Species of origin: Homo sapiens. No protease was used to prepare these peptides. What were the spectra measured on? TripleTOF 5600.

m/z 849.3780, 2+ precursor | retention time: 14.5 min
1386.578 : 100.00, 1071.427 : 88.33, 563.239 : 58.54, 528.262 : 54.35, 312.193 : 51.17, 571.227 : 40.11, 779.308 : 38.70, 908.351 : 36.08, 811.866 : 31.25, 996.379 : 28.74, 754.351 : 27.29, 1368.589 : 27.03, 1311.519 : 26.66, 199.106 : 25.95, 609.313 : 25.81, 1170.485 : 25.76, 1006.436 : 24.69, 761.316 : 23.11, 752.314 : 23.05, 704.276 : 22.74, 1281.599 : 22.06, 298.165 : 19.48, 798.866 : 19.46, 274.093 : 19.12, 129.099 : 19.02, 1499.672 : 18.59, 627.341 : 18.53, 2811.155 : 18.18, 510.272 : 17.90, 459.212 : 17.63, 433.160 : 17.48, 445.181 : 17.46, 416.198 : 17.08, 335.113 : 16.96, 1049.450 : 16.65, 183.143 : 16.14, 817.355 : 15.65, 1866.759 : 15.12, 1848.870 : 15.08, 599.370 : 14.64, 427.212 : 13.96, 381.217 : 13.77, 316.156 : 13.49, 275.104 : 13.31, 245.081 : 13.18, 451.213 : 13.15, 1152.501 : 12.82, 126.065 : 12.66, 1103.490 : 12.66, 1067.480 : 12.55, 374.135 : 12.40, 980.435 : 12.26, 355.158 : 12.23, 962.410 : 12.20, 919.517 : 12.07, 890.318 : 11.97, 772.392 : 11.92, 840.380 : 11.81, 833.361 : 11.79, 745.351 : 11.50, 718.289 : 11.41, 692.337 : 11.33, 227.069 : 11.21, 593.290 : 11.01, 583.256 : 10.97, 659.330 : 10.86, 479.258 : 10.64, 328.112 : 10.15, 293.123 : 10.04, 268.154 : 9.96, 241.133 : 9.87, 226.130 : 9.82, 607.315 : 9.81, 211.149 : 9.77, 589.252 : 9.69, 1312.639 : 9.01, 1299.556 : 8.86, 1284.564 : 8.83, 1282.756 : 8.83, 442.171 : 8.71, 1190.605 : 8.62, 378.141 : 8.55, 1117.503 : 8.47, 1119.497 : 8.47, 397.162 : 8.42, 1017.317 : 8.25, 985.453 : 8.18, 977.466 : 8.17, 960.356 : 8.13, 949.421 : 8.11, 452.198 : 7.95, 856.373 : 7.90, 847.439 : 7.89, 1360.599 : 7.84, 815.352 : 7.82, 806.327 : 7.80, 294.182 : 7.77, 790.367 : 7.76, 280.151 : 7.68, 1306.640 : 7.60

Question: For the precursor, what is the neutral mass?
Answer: 1696.741 Da, which is the difference m/z − 1.00728 multiplied by 2.

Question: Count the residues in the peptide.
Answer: 15 amino acid residues.

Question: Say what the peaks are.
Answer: b2 (199.106); int(PI) (211.149); int(DE-H2O) (227.069); int(DE) (245.081); b3-H2O (294.182); b3 (312.193); int(SEV) (316.156); b4-H2O (381.217); b5-H2O (510.272); b5 (528.262); y5 (563.239); b6-H2O (609.313); b6 (627.341); b13-H2O^2 (745.351); b13^2 (754.351); y7-H2O (761.316); b7-H2O (772.392); y7 (779.308); y14-NH3^2 (790.367); y14^2 (798.866); b14^2 (811.866); parent-H2O^2 (840.380); y8-H2O (890.318); y8 (908.351); y9 (1071.427); b10-H2O (1117.503); y10-H2O (1152.501); y10 (1170.485); y11 (1299.556); b12-H2O (1360.599); y12-H2O (1368.589); y12 (1386.578); y13 (1499.672)

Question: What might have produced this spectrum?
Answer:
* TPISEVYESEKDEDG 99%

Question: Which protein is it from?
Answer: Microtubule-associated protein 1 light chain 3 beta 2 (MAP1LC3B2, A6NCE7), residues 93 to 107 (shared; other genes: 1).

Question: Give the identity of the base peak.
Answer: The peak at m/z 1386.578 comes from y12, that is, the last 12 residues (SEVYESEKDEDG), charge 1+.

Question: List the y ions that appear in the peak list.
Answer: y5, y7, y8, y9, y10, y11, y12, y13 and y14.